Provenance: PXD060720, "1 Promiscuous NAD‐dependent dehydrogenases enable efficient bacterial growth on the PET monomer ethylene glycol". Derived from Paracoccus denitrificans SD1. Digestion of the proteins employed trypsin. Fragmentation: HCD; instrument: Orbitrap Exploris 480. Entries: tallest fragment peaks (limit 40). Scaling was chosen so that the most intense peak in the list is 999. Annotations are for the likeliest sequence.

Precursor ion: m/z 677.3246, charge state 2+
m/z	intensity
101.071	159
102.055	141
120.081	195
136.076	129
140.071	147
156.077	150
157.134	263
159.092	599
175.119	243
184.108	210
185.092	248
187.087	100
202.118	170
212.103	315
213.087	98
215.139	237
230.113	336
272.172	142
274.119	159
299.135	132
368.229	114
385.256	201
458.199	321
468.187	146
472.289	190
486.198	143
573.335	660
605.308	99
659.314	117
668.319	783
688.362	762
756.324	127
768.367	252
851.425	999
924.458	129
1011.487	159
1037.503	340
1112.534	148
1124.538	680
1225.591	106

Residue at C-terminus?
That is arginine (R).

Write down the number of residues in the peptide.
It has 11 residues.

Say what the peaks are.
m/z 175.119: y1
m/z 385.256: y3
m/z 472.289: y4
m/z 573.335: y5
m/z 688.362: y6
m/z 851.425: y7
m/z 1037.503: y8
m/z 1124.538: y9
m/z 1225.591: y10
m/z 230.113: b2
m/z 368.229: y3-NH3
m/z 212.103: b2-H2O
m/z 213.087: b2-NH3
m/z 299.135: b3-H2O
m/z 486.198: b4-NH3
m/z 101.071: a1
m/z 202.118: a2
m/z 668.319: prec-H2O(2+)
m/z 185.092: SP internal
m/z 274.119: SW internal
m/z 136.076: Imm-Y
m/z 159.092: Imm-W

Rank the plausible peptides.
#1 QTSWYDTSPLR: 0.99
Likely interfering peptide: ELTSGVYFGEPR (2+, m/z 677.83): y2 272.172, y5 605.308, y6 768.367, y8 924.458, y9 1011.487, y10 1112.534